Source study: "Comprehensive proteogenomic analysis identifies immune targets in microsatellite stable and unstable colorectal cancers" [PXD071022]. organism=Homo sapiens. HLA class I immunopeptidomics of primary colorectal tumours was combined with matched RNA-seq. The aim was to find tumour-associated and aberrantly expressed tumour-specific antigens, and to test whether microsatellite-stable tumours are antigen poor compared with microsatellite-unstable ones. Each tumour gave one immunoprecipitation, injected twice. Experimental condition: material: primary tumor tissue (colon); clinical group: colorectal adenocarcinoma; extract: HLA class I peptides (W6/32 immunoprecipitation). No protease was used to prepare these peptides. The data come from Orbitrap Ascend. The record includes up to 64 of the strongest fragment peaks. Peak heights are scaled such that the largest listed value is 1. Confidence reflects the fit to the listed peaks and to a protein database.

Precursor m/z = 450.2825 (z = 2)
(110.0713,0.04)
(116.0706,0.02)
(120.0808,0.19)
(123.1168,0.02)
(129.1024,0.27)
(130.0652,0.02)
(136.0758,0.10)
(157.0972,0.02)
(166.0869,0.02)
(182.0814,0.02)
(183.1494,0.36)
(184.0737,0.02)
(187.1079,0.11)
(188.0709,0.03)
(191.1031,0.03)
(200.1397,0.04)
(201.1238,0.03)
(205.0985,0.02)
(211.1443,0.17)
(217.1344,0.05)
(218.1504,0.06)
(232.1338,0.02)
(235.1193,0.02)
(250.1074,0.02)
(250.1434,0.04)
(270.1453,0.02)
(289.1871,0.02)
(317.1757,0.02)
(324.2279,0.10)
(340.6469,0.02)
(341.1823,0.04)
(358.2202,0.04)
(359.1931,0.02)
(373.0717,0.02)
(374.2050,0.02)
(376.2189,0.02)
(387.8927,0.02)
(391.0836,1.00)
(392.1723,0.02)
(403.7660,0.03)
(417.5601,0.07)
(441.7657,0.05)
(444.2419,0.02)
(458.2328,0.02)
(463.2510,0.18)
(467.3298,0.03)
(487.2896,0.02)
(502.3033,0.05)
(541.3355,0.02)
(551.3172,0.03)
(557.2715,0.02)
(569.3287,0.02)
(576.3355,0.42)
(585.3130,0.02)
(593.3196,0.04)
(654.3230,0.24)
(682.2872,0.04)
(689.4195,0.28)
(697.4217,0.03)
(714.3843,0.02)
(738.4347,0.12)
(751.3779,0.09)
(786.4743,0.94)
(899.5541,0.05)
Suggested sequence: LPILSSAKA
Match probability: 0.99
Lower-ranked matches: -
Modified residues: none | Elemental formula: C41H74N10O12 | Error: +1.9 ppm | Intensity explained: 47% | Bonds covered: 7 of 8 | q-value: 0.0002 | Protein match: Discoidin domain-containing receptor 2 (DDR2, Q16832) | Taxon: Homo sapiens | Measured neutral mass: 898.550 Da
Fragment ions: 786.4743: y8 | 576.3355: y6 | 183.1494: a2 | 689.4195: y7 | 463.2510: y5 | 211.1443: b2 | 324.2279: b3 | 218.1504: y2 | 441.7657: precursor-NH3^2 | 899.5541: precursor | 200.1397: y2-H2O | 201.1238: y2-NH3 | 374.2050: int SSAK | 569.3287: int PILSSA | 289.1871: y3 | 359.1931: y4-NH3 | 376.2189: y4